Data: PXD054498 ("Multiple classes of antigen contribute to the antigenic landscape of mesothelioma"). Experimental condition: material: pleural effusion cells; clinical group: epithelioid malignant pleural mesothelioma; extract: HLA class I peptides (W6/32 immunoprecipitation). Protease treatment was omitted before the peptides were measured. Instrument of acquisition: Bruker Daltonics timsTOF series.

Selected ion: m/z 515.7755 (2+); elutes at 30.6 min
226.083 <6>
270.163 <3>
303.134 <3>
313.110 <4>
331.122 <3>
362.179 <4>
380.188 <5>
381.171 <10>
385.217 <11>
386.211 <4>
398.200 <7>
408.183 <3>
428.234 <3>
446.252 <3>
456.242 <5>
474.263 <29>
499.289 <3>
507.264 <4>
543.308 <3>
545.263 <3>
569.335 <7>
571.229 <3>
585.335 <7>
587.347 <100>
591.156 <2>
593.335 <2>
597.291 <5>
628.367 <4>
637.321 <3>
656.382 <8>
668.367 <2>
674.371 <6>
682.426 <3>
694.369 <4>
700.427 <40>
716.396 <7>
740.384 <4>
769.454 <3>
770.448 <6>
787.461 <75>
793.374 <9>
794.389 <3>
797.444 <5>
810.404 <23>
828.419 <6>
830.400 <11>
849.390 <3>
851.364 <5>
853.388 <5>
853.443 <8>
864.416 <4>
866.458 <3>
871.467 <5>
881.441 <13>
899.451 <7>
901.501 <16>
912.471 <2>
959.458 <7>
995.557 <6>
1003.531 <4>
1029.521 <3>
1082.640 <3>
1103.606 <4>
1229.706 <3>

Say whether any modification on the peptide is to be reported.
No, none.

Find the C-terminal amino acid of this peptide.
Leucine or isoleucine (L/I).

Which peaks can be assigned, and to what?
226.083 -> b2-H2O+, 313.110 -> b3-H2O+, 331.122 -> b3+, 385.217 -> internal LRD, 474.263 -> y4+, 507.264 -> p-NH3++, 569.335 -> y5-H2O+, 587.347 -> y5+, 700.427 -> y6+, 769.454 -> y7-H2O+, 787.461 -> y7+, 810.404 -> b7-H2O+, 828.419 -> b7+, 871.467 -> a8+, 881.441 -> b8-H2O+, 899.451 -> b8+, 901.501 -> y8+

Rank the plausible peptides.
ENSILRDAL
Assignment confidence: almost certain, 99%

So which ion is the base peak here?
The signal at m/z 587.347 is annotated y5+: the last 5 residues (LRDAL), charge 1+.

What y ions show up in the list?
y4, y5, y6, y7 and y8.

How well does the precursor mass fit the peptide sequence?
The m/z should be 515.7800 in theory, so the error is -8.8 ppm.